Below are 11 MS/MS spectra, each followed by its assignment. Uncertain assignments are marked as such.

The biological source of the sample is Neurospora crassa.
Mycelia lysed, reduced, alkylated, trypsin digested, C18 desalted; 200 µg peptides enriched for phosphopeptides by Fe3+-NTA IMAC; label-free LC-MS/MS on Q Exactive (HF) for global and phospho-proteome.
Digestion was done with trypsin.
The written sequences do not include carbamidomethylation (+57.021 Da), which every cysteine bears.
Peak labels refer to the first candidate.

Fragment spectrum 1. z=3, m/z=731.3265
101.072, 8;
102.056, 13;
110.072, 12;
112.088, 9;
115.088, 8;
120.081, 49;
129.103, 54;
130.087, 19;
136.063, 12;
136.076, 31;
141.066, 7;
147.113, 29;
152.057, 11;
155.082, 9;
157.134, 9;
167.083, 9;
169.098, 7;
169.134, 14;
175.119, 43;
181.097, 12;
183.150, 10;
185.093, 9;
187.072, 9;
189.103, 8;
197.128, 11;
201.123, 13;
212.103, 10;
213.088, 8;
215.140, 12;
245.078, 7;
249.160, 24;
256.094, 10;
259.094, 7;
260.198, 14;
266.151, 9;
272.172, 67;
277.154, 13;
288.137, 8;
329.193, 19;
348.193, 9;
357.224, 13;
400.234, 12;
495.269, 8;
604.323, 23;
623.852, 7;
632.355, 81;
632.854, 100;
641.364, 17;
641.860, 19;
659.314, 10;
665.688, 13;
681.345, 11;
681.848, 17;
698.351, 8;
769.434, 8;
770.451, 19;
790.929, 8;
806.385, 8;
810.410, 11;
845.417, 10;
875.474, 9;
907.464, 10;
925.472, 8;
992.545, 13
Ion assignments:
imm R-NH3: 112.088
imm F: 120.081
y1-H2O: 129.103
y1-NH3: 130.087
y1: 147.113
b2: 187.072
b3-H3PO4: 256.094
y2: 260.198
y16²⁺: 810.410
Match: ADS[Phospho]FASTRPGSSN[Deamidated]SLAADDLK as its M+1 isotope
Chance of being right: 20%
Other candidates: ADS[Phospho]FASTRPGSSNSLAADDLK as its M+2 isotope - 20%; ADSFASTRPGSSNS[Phospho]LAADDLK as its M+2 isotope - 10%; ADSFASTRPGSS[Phospho]NSLAADDLK as its M+2 isotope - 5%; something else - 45%

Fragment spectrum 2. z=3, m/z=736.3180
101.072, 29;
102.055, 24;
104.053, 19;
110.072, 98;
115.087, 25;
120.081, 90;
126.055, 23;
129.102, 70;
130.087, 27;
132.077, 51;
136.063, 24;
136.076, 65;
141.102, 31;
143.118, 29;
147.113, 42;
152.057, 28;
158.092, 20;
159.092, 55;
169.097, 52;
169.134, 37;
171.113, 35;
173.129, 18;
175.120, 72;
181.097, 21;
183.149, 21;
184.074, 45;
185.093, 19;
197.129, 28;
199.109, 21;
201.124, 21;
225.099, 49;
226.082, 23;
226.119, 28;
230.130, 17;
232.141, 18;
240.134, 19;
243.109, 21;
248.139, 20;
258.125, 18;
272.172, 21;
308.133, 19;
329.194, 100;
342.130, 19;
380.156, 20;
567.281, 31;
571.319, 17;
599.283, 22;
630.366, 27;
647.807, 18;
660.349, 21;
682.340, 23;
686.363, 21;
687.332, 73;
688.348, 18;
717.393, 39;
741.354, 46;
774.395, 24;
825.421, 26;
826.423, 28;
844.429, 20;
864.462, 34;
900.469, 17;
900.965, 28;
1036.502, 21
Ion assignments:
imm E: 102.055
imm M: 104.053
imm H: 110.072
y1-NH3: 158.092
y1: 175.120
y3²⁺: 181.097
b2: 225.099
y2: 232.141
b3-H3PO4: 308.133
y10-CH4SO²⁺: 567.281
y10²⁺: 599.283
y11²⁺: 647.807
y9-CH4SO: 1036.502
Match: SHT[Phospho]MTSSVPPPMM[Oxidation]HLNEGR as its M+2 isotope
Chance of being right: 15%
Other candidates: SHTMTSS[Phospho]VPPPM[Oxidation]MHLNEGR as its M+2 isotope - 10%; SHT[Phospho]MTSSVPPPM[Oxidation]MHLNEGR as its M+2 isotope - 10%; something else - 65%
These differ only in where the modification sits.

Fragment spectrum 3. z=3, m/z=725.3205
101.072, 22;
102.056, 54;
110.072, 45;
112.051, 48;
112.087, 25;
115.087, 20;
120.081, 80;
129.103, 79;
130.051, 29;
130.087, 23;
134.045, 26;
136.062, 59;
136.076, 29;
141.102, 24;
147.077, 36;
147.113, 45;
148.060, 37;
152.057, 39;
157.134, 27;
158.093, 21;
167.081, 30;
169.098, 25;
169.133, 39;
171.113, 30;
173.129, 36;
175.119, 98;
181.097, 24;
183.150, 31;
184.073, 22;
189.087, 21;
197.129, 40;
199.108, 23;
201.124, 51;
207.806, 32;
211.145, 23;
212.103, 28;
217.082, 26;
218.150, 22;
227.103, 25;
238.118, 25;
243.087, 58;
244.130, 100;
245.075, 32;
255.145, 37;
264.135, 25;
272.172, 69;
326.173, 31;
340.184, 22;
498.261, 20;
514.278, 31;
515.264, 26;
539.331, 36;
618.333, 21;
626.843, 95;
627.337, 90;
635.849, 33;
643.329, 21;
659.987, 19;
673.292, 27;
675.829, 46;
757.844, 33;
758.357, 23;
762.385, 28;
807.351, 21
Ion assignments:
a1: 102.056
imm R-NH3: 112.087
imm F: 120.081
y1-NH3: 158.093
y1: 175.119
y2-NH3: 255.145
y2: 272.172
y5: 514.278
y7: 762.385
Match: Q[Deamidated]GTSLDS[Phospho]LSNPTETFGNAPR as its M+1 isotope
Chance of being right: 20%
Other candidates: QGTSLDS[Phospho]LSN[Deamidated]PTETFGNAPR as its M+1 isotope - 15%; something else - 65%

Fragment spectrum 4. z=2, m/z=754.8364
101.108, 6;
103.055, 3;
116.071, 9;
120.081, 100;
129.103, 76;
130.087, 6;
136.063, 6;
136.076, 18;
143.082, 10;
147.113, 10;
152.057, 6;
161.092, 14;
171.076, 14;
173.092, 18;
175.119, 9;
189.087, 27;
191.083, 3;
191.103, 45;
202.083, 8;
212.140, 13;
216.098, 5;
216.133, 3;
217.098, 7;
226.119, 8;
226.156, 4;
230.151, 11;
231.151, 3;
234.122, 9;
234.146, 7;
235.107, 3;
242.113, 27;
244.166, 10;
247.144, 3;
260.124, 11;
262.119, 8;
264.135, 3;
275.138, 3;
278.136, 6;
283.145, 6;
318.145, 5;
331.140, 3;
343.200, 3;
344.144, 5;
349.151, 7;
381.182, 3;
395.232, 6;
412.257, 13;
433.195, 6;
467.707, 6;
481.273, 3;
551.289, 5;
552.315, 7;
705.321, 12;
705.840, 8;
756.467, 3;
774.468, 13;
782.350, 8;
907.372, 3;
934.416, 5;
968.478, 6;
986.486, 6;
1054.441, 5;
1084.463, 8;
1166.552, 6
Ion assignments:
a1: 101.108
imm F: 120.081
y2-H2O: 173.092
y2: 191.103
b2-H2O: 212.140
b2: 230.151
y3-H2O: 260.124
y3: 278.136
SNF-H2O internal: 331.140
SNF internal: 349.151
b4-H3PO4: 412.257
b8-H2O²⁺: 433.195
precursor-H3PO4²⁺: 705.840
b7: 782.350
b10-H3PO4: 986.486
b10: 1084.463
Match: KTS[Phospho]ISANTSNFSTA
Chance of being right: 40%
Other candidates: KTSIS[Phospho]ANTSNFSTA - 30%; something else - 30%
These differ only in where the modification sits.

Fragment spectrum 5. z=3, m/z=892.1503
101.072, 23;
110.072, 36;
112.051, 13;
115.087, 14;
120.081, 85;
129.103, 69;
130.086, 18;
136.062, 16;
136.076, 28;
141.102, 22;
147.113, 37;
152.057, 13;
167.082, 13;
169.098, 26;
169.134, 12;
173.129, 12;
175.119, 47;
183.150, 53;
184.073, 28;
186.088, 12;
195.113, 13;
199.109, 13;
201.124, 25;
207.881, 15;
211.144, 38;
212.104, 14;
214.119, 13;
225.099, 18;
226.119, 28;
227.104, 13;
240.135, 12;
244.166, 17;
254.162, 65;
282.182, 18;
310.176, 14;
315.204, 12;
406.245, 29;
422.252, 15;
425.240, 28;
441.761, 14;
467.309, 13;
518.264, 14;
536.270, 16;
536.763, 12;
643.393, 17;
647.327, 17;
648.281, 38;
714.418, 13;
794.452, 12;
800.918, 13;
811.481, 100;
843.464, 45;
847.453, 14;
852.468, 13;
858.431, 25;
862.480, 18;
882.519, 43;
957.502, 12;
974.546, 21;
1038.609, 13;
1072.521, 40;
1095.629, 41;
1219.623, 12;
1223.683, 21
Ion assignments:
imm Q: 101.072
imm H: 110.072
y1-H2O: 129.103
y1-NH3: 130.086
y1: 147.113
GGV internal: 214.119
GAP internal: 226.119
APA internal: 240.135
b2: 254.162
APL internal: 282.182
b4-H3PO4: 422.252
PLVD internal: 425.240
b10²⁺: 536.763
b6: 648.281
b8: 858.431
b9: 957.502
b10-H3PO4: 974.546
b10: 1072.521
Match: RPS[Phospho]VGAPLVDIQGGVAPAGVSRPKHK as its M+1 isotope
Chance of being right: 90%
From protein: Alpha-1,4 glucan phosphorylase (NCU07027, Q7S9A9) | Residues: 15-40 | Organism: Neurospora crassa | Residues whose order the peaks leave open: R1-P2, S3-A6, P7-L8, I11-H25

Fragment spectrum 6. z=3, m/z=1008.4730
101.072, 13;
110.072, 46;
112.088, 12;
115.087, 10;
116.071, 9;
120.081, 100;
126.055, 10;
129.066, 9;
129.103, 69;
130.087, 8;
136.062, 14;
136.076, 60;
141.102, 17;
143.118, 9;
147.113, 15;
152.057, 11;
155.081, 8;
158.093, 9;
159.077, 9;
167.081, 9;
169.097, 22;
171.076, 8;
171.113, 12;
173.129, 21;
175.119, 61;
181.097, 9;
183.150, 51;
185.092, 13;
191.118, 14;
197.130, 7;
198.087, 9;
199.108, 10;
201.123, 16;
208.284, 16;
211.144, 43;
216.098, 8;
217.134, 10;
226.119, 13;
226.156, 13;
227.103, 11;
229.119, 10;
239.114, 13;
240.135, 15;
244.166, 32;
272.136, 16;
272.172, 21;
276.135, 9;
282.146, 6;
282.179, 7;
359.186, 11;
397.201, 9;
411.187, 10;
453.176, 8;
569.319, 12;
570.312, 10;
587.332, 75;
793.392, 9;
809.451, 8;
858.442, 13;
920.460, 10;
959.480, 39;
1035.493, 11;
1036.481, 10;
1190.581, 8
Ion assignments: nothing assigned
Match: no confident match

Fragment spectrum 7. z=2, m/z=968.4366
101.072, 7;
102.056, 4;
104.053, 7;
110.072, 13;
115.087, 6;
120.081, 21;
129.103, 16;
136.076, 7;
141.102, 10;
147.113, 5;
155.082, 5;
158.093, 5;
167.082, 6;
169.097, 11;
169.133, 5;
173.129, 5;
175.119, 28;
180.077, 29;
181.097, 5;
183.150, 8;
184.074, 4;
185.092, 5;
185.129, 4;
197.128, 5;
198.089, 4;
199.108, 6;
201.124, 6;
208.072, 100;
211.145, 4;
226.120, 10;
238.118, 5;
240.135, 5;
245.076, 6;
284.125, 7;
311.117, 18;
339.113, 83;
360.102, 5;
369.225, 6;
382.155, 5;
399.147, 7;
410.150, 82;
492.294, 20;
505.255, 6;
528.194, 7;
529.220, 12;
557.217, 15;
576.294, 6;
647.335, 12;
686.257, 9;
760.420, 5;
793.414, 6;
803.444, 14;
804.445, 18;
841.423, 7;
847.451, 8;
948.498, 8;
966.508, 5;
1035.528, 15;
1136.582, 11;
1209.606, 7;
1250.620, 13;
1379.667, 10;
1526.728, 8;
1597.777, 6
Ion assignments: nothing assigned
Match: no reliable match

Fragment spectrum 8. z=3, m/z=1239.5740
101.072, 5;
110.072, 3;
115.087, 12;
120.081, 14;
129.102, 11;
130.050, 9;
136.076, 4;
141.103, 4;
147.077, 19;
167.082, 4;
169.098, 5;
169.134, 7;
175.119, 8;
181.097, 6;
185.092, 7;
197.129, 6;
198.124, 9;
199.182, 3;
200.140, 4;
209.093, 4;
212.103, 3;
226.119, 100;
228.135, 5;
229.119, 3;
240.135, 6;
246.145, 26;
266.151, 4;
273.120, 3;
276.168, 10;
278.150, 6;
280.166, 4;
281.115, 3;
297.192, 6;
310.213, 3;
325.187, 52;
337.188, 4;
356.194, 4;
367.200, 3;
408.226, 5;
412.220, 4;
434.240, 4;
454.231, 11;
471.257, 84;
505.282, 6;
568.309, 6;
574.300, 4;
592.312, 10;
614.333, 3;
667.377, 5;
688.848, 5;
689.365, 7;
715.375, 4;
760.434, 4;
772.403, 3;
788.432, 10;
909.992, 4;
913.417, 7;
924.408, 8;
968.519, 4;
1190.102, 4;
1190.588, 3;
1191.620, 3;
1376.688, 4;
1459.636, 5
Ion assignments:
imm F: 120.081
imm Y: 136.076
y1: 175.119
a2: 200.140
b2: 228.135
y2: 276.168
a3: 297.192
b3: 325.187
PPTA internal: 367.200
b4-H2O: 408.226
PTAPS internal: 454.231
y17²⁺: 913.417
y8: 924.408
y13: 1459.636
Match: NLPTMAGS[Phospho]PGNLISLAGESPPTAPSSYTPSSFDDTR as its M+1 isotope
Chance of being right: 25%
Other candidates: NLPTMAGSPGNLISLAGES[Phospho]PPTAPSSYTPSSFDDTR as its M+1 isotope - 15%; something else - 60%
These differ only in where the modification sits.

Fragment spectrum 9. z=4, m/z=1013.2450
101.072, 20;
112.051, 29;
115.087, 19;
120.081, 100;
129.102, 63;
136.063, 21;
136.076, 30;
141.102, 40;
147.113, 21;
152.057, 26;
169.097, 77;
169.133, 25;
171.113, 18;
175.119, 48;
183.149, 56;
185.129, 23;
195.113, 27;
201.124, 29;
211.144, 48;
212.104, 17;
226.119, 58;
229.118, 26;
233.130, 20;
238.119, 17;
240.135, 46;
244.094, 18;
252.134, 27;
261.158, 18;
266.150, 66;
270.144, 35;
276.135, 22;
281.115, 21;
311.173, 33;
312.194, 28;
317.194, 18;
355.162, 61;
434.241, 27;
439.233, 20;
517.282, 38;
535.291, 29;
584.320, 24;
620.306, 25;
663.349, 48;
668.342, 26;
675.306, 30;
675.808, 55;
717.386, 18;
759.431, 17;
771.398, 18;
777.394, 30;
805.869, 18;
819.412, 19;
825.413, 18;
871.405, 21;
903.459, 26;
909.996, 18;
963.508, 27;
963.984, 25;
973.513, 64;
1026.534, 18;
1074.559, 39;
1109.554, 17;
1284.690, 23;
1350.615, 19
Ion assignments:
imm Q: 101.072
imm F: 120.081
y1-H2O: 129.102
y1: 147.113
PAA internal: 240.135
PAT-H2O internal: 252.134
y2: 261.158
PPA internal: 266.150
PAT internal: 270.144
PVN internal: 311.173
TPI internal: 312.194
PQE internal: 355.162
PPAPA internal: 434.241
PPAPAT internal: 535.291
PQEPPA internal: 620.306
y6: 663.349
b6-NH3: 668.342
y7: 777.394
y18²⁺: 909.996
y9: 973.513
b10: 1026.534
y10: 1074.559
y12: 1284.690
Match: KSNQNLNAGVT[Phospho]PAADADQPQEPPAPATPITPVNPASFNK as its M+2 isotope
Chance of being right: 85%
Other candidates: something else - 15%
From protein: SOM1 protein (NCU05791, V5IKI4) | Residues: 702-740 | Organism: Neurospora crassa | Residues whose order the peaks leave open: K1-V10, T11-E21, P22-T27, P28-I29, P31-V32, P34-F37

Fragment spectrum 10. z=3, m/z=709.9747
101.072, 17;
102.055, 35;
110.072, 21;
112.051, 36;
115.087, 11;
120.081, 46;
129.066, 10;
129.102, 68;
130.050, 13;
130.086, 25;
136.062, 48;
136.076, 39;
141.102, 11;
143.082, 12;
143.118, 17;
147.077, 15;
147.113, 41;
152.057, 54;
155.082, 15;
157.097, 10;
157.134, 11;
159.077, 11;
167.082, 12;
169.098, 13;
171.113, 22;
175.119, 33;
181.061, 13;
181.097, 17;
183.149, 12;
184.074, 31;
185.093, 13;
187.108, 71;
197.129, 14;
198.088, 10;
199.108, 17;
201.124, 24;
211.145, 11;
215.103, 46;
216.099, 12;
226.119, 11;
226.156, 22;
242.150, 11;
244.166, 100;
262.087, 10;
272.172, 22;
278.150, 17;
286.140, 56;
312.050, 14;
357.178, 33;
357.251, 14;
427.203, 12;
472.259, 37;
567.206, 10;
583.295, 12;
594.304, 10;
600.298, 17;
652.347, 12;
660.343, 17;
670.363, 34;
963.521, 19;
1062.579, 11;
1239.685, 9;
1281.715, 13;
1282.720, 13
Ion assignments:
imm E: 102.055
y1-H2O: 129.102
y1-NH3: 130.086
y1: 147.113
b2-CH4SO: 198.088
y2-H2O: 226.156
y2: 244.166
b2: 262.087
y5-H2O²⁺: 278.150
y4: 472.259
b10-H3PO4²⁺: 567.206
y6-H2O: 652.347
y6: 670.363
Match: NM[Oxidation]DS[Phospho]KGEEEDLLPTPMPK as its M+1 isotope
Chance of being right: 90%
From protein: Uncharacterized protein (NCU01277, Q7S7B5) | Residues: 105-122 | Organism: Neurospora crassa | Residues whose order the peaks leave open: N1-M2, D3-L12, P13-T14, P15-M16

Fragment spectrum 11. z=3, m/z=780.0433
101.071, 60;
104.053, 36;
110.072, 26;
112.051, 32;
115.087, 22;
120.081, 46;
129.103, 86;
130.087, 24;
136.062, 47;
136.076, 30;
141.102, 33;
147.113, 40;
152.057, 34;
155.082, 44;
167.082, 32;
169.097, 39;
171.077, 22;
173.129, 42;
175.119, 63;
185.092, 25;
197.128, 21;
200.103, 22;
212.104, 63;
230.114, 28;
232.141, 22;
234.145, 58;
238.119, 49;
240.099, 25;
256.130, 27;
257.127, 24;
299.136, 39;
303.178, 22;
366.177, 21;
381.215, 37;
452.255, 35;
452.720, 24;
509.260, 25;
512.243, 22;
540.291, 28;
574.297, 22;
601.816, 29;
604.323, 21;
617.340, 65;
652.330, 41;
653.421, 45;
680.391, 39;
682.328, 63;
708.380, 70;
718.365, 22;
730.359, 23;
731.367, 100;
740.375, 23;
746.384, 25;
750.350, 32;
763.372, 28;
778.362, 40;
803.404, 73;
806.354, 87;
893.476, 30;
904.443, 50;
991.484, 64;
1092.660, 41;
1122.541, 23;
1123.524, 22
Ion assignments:
imm Q: 101.071
imm F: 120.081
y1-H2O: 129.103
y1-NH3: 130.087
y1: 147.113
a2: 173.129
y2: 234.145
PGT-H2O internal: 238.119
PGT internal: 256.130
y3: 381.215
y4: 452.255
b5-H3PO4: 540.291
y6: 652.330
b7-H3PO4: 708.380
y13²⁺: 718.365
y7-NH3: 763.372
a7: 778.362
b7: 806.354
y8: 893.476
Match: SLNRS[Phospho]PAPGTQQQIQAEAFSK
Chance of being right: 65%
Other candidates: S[Phospho]LNRSPAPGTQQQIQAEAFSK - 25%
These differ only in where the modification sits.
From protein: Protein kinase Yak1 (prk-2, Q7SBT7) | Residues: 701-721 | Organism: Neurospora crassa